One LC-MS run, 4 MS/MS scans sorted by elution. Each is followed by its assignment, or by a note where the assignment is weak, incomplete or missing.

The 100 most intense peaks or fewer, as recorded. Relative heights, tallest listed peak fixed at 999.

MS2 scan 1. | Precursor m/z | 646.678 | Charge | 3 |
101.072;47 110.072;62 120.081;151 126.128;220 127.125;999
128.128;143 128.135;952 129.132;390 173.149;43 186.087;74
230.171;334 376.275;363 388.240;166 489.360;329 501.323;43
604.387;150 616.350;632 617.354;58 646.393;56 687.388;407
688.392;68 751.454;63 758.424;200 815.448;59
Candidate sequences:
1. (tmt)-SAIDAAGQQDFDLK(tmt) selected as M+1	low
2. (tmt)-SAIDAAGQQ(deam)DFDLK(tmt)	very low
3. (tmt)-SAIDAAGQ(deam)QDFDLK(tmt)	very low
Either deamidation, or the instrument picked a heavier isotope.
Protein: Beta-ureidopropionase (upb1, Q7T395)
Protein positions: 42-55
Precursor neutral mass: 1937.012 Da (M+1 peak)
Fragment ions (top candidate):
| m/z | ion |
|---|---|
| 101.072 | immonium Q |
| 120.081 | immonium F |
| 126.128 | reporter ion |
| 127.125 | reporter ion |
| 128.128 | reporter ion |
| 128.135 | reporter ion |
| 129.132 | reporter ion |
| 186.087 | internal-GQ |
| 230.171 | intact tag |
| 376.275 | y1 |
| 388.240 | b2 |
| 489.360 | y2 |
| 501.323 | b3 |
| 604.387 | y3 |
| 616.350 | b4 |
| 617.354 | b4 iso1 |
| 687.388 | b5 |
| 688.392 | b5 iso1 |
| 751.454 | y4 |
| 758.424 | b6 |
| 815.448 | b7 |

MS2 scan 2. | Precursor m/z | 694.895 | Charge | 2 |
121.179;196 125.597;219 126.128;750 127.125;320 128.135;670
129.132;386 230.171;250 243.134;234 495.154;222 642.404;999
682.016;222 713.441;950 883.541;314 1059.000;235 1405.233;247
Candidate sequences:
1. (tmt)-EGILAIGGTSEL	medium
Precursor neutral mass: 1387.775 Da
Fragment ions:
| m/z | ion |
|---|---|
| 126.128 | reporter ion |
| 127.125 | reporter ion |
| 128.135 | reporter ion |
| 129.132 | reporter ion |
| 230.171 | intact tag |
| 243.134 | y2-H2O |
| 642.404 | b4 |
| 713.441 | b5 |
| 883.541 | b7 |

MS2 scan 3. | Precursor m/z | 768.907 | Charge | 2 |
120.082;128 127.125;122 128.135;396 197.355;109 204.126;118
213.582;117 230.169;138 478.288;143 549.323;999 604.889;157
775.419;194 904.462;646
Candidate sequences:
1. (tmt)-TFAPEEISAMVL	fairly high
Modified residues: a TMT 6/10/11-plex tag on the N-terminus
Formula: C67[13C]4H114N13[15N]O21S
Intensity explained: 85%
Protein: Endoplasmic reticulum chaperone BIP (hspa5, Q7SZD3)
Protein positions: 137-148
Precursor neutral mass: 1535.799 Da
Fragment ions:
| m/z | ion |
|---|---|
| 120.082 | immonium F |
| 127.125 | reporter ion |
| 128.135 | reporter ion |
| 230.169 | intact tag |
| 478.288 | b2 |
| 549.323 | b3 |
| 775.419 | b5 |
| 904.462 | b6 |

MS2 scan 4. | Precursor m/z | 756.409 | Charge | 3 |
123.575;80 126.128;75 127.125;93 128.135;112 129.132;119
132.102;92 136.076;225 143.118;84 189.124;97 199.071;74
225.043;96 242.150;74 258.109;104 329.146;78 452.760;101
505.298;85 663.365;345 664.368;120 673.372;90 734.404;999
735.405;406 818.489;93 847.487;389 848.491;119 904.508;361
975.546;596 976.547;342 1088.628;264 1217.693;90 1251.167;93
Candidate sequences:
1. (tmt)-FQSAAIGALQEASEAYLVGL	fairly high
Modified residues: a TMT 6/10/11-plex tag on the N-terminus
Formula: C100[13C]4H164N23[15N]O32
Intensity explained: 86%
Protein: Histone H3.3 (h3f3a, Q6PI20)
Protein positions: 85-104
Precursor neutral mass: 2266.205 Da
Fragment ions:
| m/z | ion |
|---|---|
| 126.128 | reporter ion |
| 127.125 | reporter ion |
| 128.135 | reporter ion |
| 129.132 | reporter ion |
| 132.102 | y1 |
| 136.076 | immonium Y |
| 189.124 | y2 |
| 242.150 | internal-LQ |
| 258.109 | internal-QE |
| 329.146 | internal-QEA |
| 505.298 | b2 |
| 663.365 | b4 |
| 664.368 | b4 iso1 |
| 734.404 | b5 |
| 735.405 | b5 iso1 |
| 847.487 | b6 |
| 848.491 | b6 iso1 |
| 904.508 | b7 |
| 975.546 | b8 |
| 976.547 | b8 iso1 |
| 1088.628 | b9 |

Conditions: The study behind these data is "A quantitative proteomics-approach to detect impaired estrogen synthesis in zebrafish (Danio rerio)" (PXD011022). Source organism: Danio rerio. Recorded for this sample: material: liver; time: 21 days exposure. The enzyme used for digestion was trypsin. Acquisition was done on Q Exactive.